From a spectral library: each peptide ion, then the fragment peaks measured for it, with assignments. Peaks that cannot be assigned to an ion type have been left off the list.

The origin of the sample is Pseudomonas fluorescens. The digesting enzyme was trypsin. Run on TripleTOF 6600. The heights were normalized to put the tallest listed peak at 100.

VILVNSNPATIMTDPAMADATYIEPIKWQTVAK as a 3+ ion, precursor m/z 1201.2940
86.096:2 <imm(L/I)>
169.098:1 <int(PA)>
185.165:5 <a2>
213.161:9 <b2>
270.144:2 <int(PAT)>
326.245:11 <b3>
397.318:1 <a4>
418.265:1 <y4>
425.311:3 <b4>
486.199:1 <int(PAMAD)>
514.268:1 <int(PATIM)>
539.355:2 <b5>
546.325:1 <y5>
608.373:1 <b6-18>
609.365:2 <b6-17>
626.386:2 <b6>
722.415:2 <b7-18>
723.408:7 <b7-17>
732.399:5 <y6>
740.430:10 <b7>
860.495:4 <y7>
991.555:1 <b10-18>
1009.569:1 <b10>
1070.640:22 <y9>
1104.630:1 <b11-18>
1105.635:1 <b11-17>
1199.678:6 <y10>
1312.768:6 <y11>
1383.216:2 <y25^2+>
1475.808:5 <y12>
1576.877:4 <y13>
2133.100:17 <y19>
2248.153:3 <y20>
2349.172:8 <y21>
2480.222:34 <y22>
2593.312:15 <y23>
2694.362:9 <y24>
2844.445:2 <y26-18>
2862.442:100 <y26>
2976.476:10 <y27>
3063.492:7 <y28>
3160.579:1 <y29-17>
3177.547:17 <y29>
Conf.: 0.99